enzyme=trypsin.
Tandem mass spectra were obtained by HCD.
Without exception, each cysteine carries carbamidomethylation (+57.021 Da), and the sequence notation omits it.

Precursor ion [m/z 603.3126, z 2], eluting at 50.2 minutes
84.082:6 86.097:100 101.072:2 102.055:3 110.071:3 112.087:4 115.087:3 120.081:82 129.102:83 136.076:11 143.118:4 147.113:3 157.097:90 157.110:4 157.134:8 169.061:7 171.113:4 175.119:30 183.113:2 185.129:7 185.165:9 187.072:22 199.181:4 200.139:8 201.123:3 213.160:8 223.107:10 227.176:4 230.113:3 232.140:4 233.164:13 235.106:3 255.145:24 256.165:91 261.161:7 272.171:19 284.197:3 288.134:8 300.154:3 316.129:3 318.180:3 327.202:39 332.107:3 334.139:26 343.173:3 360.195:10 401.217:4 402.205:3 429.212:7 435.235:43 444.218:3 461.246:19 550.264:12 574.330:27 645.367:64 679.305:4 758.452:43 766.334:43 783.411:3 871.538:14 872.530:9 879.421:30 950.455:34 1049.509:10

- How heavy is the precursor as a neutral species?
  It comes to 1204.611 Da, via (m/z − 1.00728) × 2.

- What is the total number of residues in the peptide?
  10 residues in total.

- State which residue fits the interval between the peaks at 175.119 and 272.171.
  The spacing comes out at 97.052. That corresponds to proline (P), residue mass 97.053.

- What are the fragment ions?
  imm(L/I) at 86.10, b2 at 256.17, b1 at 157.10, a1 at 129.10, y6 at 766.33, y3 at 435.24, b3 at 327.20, y8 at 950.46, y7 at 879.42, y1 at 175.12, y2-NH3 at 255.15, y2 at 272.17, y4 at 550.26, imm(Y) at 136.08, int(AI-CO) at 157.13, int(AI) at 185.13, y5 at 679.31, int(VA-CO) at 143.12, int(VA) at 171.11, y1-H2O at 157.11, imm(R-NH3) at 112.09, int(SED) at 332.11, imm(E) at 102.06, int(IS) at 201.12, int(VAI) at 284.20, int(IS-H2O) at 183.11

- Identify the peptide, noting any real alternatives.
  [Carbamyl]-IVAISEDYPR
Confidence: 0.99
Lower-ranked matches: none in contention

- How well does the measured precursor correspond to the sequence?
  The calculated m/z comes out at 603.3117, for an error of +1.5 ppm.